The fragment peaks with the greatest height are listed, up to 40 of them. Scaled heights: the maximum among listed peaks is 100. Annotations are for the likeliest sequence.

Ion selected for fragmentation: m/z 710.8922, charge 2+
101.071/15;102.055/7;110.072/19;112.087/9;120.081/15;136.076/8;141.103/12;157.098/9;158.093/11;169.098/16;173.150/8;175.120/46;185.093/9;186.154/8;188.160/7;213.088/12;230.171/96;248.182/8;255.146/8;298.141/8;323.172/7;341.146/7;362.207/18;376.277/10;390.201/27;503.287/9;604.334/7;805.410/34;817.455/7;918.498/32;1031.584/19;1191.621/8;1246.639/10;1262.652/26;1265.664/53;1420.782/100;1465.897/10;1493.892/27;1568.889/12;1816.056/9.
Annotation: 1420.782 is parent, 230.171 is tag ion, 175.120 is y1, 805.410 is b5, 918.498 is b6, 390.201 is b1, 1031.584 is b7, 362.207 is a1, 101.071 is imm. Q, 158.093 is y1-NH3, 503.287 is b2, 112.087 is imm. R-NH3, 817.455 is y7, 604.334 is b3
Proposed sequence: (tmt)-C(cam)LTSNLLQSR
Probability: 99%
Other possibilities: none
Mods: a TMT 6/10/11-plex tag on the N-terminus and carbamidomethylation on C1
Elemental formula: C56[13C]4H106N17[15N]O19S
Monoisotopic mass: 1419.7707 Da
Explained intensity: 56%
Cleavages seen: 7 of 9
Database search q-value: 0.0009
Protein: Serine/threonine-protein kinase greatwall (MASTL, Q96GX5)
Residues: 285-294
Measured neutral mass: 1419.770 Da
Residues the ladder does not order: S4-N5, Q8-S9

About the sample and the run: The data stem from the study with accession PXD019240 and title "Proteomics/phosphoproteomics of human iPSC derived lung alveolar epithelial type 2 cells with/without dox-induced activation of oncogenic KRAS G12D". This sample is of Homo sapiens origin. The sample: strain: iPSC line with NKX2-1 GFP and SFTPC tdTomato reporters; material: iPSC-derived alveolar epithelial type 2 cells; genotype: doxycycline-inducible KRAS G12D in AAVS1; extract: whole proteome; tmt mix: doxycycline vs vehicle. Protease for the digest: trypsin. Mass spectrometer used: Q Exactive HF-X. Fragment peaks have been charge-reduced to 1+ wherever their charge could be determined.